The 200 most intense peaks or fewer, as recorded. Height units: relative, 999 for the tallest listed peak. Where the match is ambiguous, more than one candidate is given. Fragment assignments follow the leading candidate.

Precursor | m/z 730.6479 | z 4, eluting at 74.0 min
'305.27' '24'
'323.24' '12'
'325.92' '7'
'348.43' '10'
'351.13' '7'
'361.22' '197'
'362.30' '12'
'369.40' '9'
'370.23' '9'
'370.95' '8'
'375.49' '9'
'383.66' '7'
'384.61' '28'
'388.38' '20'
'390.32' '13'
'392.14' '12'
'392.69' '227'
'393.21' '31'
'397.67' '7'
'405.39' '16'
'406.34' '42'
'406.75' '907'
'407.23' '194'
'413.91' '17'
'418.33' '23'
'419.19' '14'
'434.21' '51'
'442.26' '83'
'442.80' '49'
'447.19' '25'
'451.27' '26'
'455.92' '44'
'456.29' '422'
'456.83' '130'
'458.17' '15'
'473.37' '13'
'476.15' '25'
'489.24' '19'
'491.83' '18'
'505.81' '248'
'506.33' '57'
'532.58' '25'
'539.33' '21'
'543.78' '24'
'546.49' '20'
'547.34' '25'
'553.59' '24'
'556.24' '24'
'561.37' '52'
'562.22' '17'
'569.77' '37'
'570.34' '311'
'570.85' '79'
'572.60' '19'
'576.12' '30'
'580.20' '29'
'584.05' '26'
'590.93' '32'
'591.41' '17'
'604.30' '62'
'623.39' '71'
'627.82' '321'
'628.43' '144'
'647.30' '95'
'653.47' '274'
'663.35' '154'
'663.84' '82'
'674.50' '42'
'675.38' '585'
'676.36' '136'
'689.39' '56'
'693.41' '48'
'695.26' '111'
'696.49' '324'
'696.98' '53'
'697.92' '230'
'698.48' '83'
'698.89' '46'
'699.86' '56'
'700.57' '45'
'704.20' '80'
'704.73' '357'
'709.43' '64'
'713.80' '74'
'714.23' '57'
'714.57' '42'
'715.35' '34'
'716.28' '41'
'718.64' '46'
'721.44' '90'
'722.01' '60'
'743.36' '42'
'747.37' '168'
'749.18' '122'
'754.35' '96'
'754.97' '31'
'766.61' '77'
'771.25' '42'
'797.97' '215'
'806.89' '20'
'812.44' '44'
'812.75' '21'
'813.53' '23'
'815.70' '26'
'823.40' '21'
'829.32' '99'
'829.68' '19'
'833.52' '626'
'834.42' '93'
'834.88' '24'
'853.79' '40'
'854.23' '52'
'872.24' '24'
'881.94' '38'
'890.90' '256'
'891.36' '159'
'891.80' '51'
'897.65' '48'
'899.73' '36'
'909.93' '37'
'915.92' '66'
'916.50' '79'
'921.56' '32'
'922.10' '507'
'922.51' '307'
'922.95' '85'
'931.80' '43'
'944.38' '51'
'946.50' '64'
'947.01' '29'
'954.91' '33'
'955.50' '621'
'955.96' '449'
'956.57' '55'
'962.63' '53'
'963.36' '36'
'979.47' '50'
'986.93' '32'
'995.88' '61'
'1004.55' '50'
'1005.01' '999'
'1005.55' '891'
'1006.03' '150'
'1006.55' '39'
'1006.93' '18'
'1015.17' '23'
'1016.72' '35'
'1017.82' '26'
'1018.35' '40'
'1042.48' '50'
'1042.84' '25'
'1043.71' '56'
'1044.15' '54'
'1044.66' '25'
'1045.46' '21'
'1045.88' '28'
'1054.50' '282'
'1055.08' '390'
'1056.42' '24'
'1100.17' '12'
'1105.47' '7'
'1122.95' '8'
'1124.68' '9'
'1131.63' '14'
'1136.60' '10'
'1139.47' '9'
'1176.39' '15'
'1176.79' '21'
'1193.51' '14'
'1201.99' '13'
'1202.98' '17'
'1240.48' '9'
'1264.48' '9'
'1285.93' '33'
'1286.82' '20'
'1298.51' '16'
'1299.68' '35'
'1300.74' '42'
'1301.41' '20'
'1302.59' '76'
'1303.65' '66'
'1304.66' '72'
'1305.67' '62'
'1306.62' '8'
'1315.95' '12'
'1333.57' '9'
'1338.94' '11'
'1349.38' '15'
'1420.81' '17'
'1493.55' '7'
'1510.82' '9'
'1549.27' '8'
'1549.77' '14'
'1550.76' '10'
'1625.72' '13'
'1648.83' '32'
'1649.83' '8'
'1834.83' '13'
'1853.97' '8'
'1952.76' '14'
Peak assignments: 361.22 [y3+], 362.30 [y3+ iso1], 406.34 [a1+], 406.75 [b5++], 434.21 [b1+], 456.29 [b6++], 476.15 [y4+], 505.81 [b7++], 547.34 [b2+], 570.34 [b8++], 604.30 [b3+], 623.39 [y5+], 627.82 [b9++], 653.47 [b13+++], 663.35 [b10++], 675.38 [b4+], 676.36 [b4+ iso1], 696.49 [b14+++], 747.37 [y10++], 749.18 [y17+++], 754.35 [b12-H2O++], 797.97 [y11++], 812.44 [b5+], 833.52 [y7+ or y12++], 890.90 [y13++], 955.50 [y14++], 962.63 [y8+], 1005.01 [y15++], 1044.15 [b14++], 1054.50 [y16++]
Proposed peptides:
1) (+304.21)-ELGAHVVEDATVK(+304.21)EPLFDGER	0.99
Molecular formula: C117[13C]14H209N29[15N]4O41; Precursor mass error: -0.3 ppm; Bond coverage: 16 of 20; From protein: FAD-binding protein (KY5_6674, A0A291QJE3); Species: Streptomyces formicae; Precursor neutral mass: 2918.562 Da; Order taken from the database: V12-K13, P15-L16, G19-R21

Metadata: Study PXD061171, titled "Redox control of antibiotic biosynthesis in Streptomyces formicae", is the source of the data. Sample source (organism): Streptomyces formicae. Recorded for this sample: material: whole-cell biomass; medium: SFM agar; time: 5 days growth. Protease for the digest: trypsin. The instrument was Orbitrap Eclipse, and the fragmentation method was CID. The fragment scans are low resolution (about ±0.5 m/z).